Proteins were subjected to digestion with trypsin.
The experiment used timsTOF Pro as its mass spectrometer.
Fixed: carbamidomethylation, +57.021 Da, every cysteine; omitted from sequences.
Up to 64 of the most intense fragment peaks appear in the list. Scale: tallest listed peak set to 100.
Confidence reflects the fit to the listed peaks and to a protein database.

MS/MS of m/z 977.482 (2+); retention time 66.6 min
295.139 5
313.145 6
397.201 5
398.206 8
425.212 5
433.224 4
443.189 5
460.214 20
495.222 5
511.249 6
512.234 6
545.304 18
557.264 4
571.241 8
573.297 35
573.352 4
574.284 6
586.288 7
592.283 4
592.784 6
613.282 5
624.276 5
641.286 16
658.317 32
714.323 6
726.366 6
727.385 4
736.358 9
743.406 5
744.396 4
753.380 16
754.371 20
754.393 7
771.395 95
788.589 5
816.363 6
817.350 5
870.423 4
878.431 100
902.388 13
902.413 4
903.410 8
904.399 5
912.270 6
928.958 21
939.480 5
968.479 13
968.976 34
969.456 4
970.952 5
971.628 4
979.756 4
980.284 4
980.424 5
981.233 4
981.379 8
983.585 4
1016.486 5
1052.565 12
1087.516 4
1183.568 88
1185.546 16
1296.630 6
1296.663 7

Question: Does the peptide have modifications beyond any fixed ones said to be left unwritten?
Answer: No modification to report.

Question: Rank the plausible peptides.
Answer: PTPTNFLPAISTMASSYR
Confidence: 0.99
Next best: none

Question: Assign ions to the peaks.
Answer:
425.212: y3+
512.234: y4+
714.323: y6+
902.413: y8+
1183.568: y11+
592.283: y11++
1296.663: y12+
878.431: y16++
928.958: y17++
397.201: b4+
511.249: b5+
658.317: b6+
771.395: b7+
939.480: b9+
1052.565: b10+
495.222: y4-NH3+
641.286: b6-NH3+
753.380: b7-H2O+
754.371: b7-NH3+
743.406: a7+
968.479: prec-H2O++
968.976: prec-NH3++
460.214: internal-PTNF
573.297: internal-PTNFL
592.784: y11++ iso1

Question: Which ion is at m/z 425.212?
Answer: m/z 425.212 = y3+; the last 3 residues (SYR), charge 1+.

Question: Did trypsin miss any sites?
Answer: Zero missed sites.

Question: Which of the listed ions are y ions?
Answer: y3, y4, y6, y8, y11, y12, y16 and y17.

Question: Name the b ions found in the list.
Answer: b4, b5, b6, b7, b9 and b10.